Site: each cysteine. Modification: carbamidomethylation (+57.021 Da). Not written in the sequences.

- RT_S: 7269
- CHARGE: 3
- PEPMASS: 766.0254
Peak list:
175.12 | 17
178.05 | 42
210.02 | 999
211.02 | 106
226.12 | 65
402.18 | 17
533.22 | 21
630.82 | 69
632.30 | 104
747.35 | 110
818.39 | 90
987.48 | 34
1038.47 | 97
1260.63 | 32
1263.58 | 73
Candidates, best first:
* ICQMLAQTSPQGYAGNCAAVR - uncertain
* LCQMLAQTSPQGYAGNCAAVR - uncertain
Measured neutral mass: 2295.054 Da
Ions assigned, assuming the first:
175.12  y1
402.18  b3
533.22  b4
632.30  y12 2+
747.35  y7
818.39  y8
1038.47  y10
1263.58  y12

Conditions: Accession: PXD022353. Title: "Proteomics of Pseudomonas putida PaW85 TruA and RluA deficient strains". Sample: Pseudomonas putida KT2440. The sample: strain: PaW85 (KT2440 isogenic); material: whole cells; genotype: rluA deletion; medium: M9 glucose + casamino acids; time: mid-log phase. Enzyme used for proteolysis: trypsin. Instrument: LTQ Orbitrap XL.